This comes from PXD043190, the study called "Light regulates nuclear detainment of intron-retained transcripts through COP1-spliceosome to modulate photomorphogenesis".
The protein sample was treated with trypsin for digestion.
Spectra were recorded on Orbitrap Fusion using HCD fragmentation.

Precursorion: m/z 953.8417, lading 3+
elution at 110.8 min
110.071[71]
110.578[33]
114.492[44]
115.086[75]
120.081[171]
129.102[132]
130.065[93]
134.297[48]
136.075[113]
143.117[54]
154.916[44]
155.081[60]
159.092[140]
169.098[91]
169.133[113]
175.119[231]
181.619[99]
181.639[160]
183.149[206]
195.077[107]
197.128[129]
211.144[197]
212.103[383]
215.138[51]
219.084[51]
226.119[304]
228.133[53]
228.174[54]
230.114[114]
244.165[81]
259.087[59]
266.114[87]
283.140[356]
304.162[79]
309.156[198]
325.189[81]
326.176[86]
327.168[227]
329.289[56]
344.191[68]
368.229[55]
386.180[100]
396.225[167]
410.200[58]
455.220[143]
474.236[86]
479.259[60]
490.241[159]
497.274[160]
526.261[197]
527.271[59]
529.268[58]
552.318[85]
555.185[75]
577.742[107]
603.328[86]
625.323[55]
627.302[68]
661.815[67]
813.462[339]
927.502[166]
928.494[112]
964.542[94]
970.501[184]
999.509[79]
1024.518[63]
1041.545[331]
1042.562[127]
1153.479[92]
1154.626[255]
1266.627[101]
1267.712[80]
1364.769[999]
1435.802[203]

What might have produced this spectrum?
NPAITPQTFPQTQAPIINNPLLWER
Probability: 0.99

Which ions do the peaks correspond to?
{"120.081": "immonium F", "159.092": "immonium W", "169.098": "internal PA", "175.119": "y1", "183.149": "internal PI-CO", "195.077": "b2-NH3", "197.128": "internal IT-H2O", "211.144": "internal PI", "212.103": "b2", "215.138": "internal IT", "226.119": "internal PQ", "228.133": "internal IN", "230.114": "internal QT", "266.114": "b3-NH3", "283.140": "b3", "304.162": "y2", "309.156": "internal TPQ-H2O", "325.189": "internal NPL", "327.168": "internal TPQ", "368.229": "a4", "396.225": "b4", "474.236": "internal PQTF", "479.259": "b5-H2O", "490.241": "y3", "497.274": "b5", "526.261": "internal PQTQA", "552.318": "internal PIINN", "603.328": "y4", "813.462": "y6", "927.502": "y7", "970.501": "b9", "1024.518": "y8-NH3", "1041.545": "y8", "1154.626": "y9", "1267.712": "y10", "1364.769": "y11", "1435.802": "y12"}

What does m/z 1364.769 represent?
m/z 1364.769 is y11: the last 11 residues (PIINNPLLWER), charge 1+.

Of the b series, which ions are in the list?
b2, b3, b4, b5 and b9.

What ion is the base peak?
The peak at m/z 1364.769 comes from y11, that is, the last 11 residues (PIINNPLLWER), charge 1+.

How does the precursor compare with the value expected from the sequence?
The calculated m/z comes out at 953.8432, for an error of -1.6 ppm.